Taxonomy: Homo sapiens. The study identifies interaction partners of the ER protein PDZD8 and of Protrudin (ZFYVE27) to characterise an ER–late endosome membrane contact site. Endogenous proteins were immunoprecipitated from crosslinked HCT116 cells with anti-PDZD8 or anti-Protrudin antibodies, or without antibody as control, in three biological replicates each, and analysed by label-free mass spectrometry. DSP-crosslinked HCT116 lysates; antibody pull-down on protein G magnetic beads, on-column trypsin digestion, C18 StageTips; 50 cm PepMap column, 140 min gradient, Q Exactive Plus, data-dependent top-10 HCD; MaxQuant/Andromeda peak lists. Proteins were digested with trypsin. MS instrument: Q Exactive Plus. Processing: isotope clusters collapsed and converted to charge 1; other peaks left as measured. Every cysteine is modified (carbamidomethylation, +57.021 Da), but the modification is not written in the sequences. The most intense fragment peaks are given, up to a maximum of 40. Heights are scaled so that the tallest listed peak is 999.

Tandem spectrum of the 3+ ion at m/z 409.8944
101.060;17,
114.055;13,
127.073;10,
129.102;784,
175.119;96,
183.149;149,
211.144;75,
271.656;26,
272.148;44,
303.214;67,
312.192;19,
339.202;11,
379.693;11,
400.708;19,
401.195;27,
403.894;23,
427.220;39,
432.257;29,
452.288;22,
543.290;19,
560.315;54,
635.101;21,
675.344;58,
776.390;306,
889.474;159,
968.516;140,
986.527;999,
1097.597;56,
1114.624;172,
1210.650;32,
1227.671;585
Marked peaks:
175.119 → y1 +R
303.214 → y2 +K
432.257 → y3 +E
560.315 → y4 +Q
675.344 → y5 +D
776.390 → y6 +T
889.474 → y7 +L
986.527 → y8 +P
1114.624 → y9 +K
114.055 → b1 +[+42.0106]-A
339.202 → b3 +KP
452.288 → b4 +L
543.290 → y4-NH3
271.656 → y4-H2O^2+
272.148 → y4-NH3^2+
379.693 → y6-H2O^2+
968.516 → y8-H2O
1097.597 → y9-NH3
403.894 → precursor-H2O^3+
1227.671 → precursor
183.149 → int. PL-CO
211.144 → int. PL
312.192 → int. PLT
427.220 → int. PLTD
Sequence: [+42.0106]-AKPLTDQEKR
P(correct): 0.99
Formula: C52H90N16O18
Precursor mass error: -0.4 ppm
Bonds covered: 9 of 9
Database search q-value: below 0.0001
Protein: Glycogen phosphorylase, liver form (PYGL, P06737)
Protein positions: 2-11
Species: Homo sapiens
Observed mass: 1226.661 Da
Residues whose order the peaks leave open: none